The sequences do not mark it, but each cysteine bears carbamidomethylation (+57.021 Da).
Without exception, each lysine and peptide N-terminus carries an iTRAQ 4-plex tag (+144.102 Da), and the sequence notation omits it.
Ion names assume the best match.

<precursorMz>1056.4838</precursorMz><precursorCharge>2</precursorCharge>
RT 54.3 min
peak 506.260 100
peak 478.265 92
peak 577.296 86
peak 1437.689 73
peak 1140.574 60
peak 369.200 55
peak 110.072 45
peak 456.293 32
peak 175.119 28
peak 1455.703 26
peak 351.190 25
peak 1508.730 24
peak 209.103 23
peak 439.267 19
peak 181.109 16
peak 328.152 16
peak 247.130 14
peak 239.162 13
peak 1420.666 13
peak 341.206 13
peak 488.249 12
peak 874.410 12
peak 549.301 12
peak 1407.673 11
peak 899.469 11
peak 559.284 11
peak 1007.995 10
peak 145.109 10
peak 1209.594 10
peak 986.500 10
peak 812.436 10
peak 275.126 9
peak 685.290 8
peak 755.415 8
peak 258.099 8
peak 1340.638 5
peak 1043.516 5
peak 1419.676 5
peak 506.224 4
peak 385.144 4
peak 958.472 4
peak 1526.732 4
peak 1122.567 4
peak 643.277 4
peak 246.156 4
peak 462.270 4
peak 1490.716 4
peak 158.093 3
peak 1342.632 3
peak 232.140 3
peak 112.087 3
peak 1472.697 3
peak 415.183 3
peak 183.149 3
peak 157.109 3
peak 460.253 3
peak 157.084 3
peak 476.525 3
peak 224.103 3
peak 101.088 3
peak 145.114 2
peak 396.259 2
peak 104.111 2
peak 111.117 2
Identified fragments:
175.119 y1
246.156 y2
456.293 y4
755.415 y8
812.436 y9
899.469 y10
986.500 y11
1043.516 y12
1140.574 y13
232.140 b1
369.200 b2
506.260 b3
577.296 b4
157.109 y1-H2O
158.093 y1-NH3
439.267 y4-NH3
1122.567 y13-H2O
1209.594 y14-H3PO4
1340.638 y15-H3PO4
1437.689 y16-H3PO4
1508.730 y17-H3PO4
351.190 b2-H2O
488.249 b3-H2O
559.284 b4-H2O
874.410 b7-H3PO4
341.206 a2
478.265 a3
549.301 a4
181.109 internal-HA-CO
209.103 internal-HA
247.130 internal-HH-CO
275.126 internal-HH
110.072 Imm-H
112.087 Imm-R-NH3
145.109 tag ion
Possible sequences:
1. SHHAPMS(+79.97)PGSSGGGGQPLAR (prob. 99%)
Mods: phosphorylation on S7
Chemical formula: C81[13C]3H135N29[15N]O30PS
Source protein: AT-rich interactive domain-containing protein 1A (Arid1a, A2BH40)
Position in protein: 359-378
Neutral mass: 2110.953 Da

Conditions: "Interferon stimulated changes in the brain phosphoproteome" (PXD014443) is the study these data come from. Species sampled: Mus musculus. Sample details: material: primary astrocytes; extract: singly phosphorylated peptides; fraction: 2. The proteins were cleaved with trypsin. The mass spectrometer was Q Exactive.